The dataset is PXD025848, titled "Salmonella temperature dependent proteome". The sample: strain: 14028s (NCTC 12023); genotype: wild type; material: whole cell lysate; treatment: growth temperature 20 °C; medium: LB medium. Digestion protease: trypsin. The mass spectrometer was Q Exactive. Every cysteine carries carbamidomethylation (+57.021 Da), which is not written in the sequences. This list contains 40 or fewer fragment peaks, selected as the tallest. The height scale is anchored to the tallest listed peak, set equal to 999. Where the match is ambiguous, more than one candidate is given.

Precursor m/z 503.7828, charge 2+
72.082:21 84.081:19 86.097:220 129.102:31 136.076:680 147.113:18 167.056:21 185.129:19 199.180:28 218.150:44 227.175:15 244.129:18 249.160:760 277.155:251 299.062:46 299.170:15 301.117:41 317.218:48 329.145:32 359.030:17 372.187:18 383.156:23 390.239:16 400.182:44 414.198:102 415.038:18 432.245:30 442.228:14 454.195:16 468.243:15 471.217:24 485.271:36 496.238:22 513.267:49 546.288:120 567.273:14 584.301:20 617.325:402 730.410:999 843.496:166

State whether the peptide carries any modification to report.
No, none.

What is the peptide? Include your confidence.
{"YLLANDVAK": "very high, 99%"}

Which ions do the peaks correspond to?
y7 at 730.410; a2 at 249.160; Imm-Y at 136.076; y6 at 617.325; b2 at 277.155; Imm-L/I at 86.097; y8 at 843.496; y5 at 546.288; int(LAND) at 414.198; y3 at 317.218; int(ANDV) at 400.182; y2 at 218.150; int(AND) at 301.117; int(NDV) at 329.145; y1-H2O at 129.102; y4 at 432.245; int(LL-CO) at 199.180; Imm-V at 72.082; Imm-K-NH3 at 84.081; int(LA) at 185.129; y1 at 147.113; b3 at 390.239; int(LL) at 227.175; int(LAN) at 299.170

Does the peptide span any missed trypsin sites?
No site was missed.

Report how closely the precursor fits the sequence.
With a calculated m/z of 503.7820, the error comes to +1.5 ppm.